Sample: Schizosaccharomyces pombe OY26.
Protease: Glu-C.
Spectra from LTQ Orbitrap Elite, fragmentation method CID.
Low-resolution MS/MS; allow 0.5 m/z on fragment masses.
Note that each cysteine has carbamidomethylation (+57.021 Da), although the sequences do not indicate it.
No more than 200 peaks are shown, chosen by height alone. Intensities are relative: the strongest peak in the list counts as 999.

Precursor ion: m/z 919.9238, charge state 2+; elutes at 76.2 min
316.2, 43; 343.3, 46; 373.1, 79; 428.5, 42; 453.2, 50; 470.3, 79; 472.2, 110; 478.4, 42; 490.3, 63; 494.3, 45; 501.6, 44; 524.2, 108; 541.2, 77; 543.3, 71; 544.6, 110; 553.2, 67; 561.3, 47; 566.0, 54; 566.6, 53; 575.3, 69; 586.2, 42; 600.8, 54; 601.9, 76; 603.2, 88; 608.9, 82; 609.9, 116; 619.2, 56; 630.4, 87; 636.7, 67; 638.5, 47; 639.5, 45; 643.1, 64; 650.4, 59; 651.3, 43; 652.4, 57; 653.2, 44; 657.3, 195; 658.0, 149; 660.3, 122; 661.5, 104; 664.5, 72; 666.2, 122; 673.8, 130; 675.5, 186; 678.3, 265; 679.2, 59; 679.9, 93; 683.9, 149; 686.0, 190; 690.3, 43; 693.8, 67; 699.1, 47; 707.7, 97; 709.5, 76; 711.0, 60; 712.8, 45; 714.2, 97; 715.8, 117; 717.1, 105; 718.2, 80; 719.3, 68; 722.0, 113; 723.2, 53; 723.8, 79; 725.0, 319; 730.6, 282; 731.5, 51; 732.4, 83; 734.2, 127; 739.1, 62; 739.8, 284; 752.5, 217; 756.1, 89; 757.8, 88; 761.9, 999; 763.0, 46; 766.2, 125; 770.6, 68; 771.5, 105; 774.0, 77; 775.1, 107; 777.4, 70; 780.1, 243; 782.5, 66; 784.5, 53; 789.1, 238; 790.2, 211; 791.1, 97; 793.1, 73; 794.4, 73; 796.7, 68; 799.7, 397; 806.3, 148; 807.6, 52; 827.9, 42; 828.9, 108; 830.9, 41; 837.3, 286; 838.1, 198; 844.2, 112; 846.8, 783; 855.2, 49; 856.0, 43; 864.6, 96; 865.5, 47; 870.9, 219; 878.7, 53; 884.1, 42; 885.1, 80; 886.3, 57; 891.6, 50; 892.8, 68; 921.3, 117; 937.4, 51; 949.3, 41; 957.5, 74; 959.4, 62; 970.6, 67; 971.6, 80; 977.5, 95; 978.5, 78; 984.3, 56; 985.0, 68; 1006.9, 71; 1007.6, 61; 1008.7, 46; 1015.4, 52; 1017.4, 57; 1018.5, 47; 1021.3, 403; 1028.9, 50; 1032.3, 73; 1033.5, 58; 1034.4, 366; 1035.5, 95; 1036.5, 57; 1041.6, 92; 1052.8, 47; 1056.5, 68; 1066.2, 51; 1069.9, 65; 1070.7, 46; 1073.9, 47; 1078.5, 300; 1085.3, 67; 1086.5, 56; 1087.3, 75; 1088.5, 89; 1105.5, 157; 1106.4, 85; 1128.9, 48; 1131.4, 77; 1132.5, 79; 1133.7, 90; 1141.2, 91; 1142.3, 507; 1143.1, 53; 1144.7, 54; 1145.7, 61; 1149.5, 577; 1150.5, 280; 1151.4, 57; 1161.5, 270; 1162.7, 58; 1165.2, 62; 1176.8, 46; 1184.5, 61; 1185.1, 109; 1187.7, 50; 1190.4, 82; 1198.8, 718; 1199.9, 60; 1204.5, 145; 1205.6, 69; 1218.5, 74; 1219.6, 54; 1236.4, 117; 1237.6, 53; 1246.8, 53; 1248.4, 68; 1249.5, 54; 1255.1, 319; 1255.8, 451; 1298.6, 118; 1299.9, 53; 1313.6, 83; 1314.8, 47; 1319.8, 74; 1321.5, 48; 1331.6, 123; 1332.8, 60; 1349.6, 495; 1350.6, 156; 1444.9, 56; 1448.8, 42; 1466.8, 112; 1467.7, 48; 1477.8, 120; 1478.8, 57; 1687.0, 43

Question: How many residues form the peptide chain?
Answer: The peptide has 16 residues.

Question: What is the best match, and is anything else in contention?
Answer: [Acetyl]-SENPAHKDLDSLQVDE
Est. probability: 0.99

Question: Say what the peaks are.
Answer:
b_3: 373.1
b_5-NH3: 524.2
b_5: 541.2
y_5-NH3: 586.2
y_5: 603.2
b_6-H2O: 660.3
b_6: 678.3
b_6 isotope: 679.2
y_6: 690.3
y_13-H2O²⁺: 725.0
b_7: 806.3
y_9-H2O: 1015.4
b_9-NH3: 1017.4
b_9-NH3 isotope: 1018.5
b_9: 1034.4
b_9 isotope: 1035.5
b_10-H2O: 1131.4
b_10-NH3: 1132.5
b_10: 1149.5
b_10 isotope: 1150.5
y_10: 1161.5
b_11-H2O: 1218.5
b_11: 1236.4
b_11 isotope: 1237.6
y_11: 1298.6
b_12-H2O: 1331.6
b_12-H2O isotope: 1332.8
b_12: 1349.6
b_12 isotope: 1350.6
y_13: 1466.8
y_13 isotope: 1467.7